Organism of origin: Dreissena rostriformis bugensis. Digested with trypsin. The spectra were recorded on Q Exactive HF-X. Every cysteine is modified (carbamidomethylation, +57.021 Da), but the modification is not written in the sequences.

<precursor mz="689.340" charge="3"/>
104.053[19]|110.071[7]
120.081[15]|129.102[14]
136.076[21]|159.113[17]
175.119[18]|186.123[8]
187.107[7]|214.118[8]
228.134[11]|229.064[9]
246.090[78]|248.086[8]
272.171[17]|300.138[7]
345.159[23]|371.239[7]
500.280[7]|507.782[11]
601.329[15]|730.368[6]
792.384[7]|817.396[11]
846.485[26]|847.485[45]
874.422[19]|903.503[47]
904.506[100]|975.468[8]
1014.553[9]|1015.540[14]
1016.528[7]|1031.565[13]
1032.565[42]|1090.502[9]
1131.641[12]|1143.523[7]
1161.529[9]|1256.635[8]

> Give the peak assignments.
175.119	y1
272.171	y2
371.239	y3
186.123	y3^2+
500.280	y4
601.329	y5
730.368	y6
817.396	y7
874.422	y8
975.468	y9
1090.502	y10
1161.529	y11
187.107	b2
792.384	b7
1143.523	y11-H2O
159.113	a2
136.076	imm(Y)

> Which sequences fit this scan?
SVYQSNLLADTGSETEVPR (prob. 99%)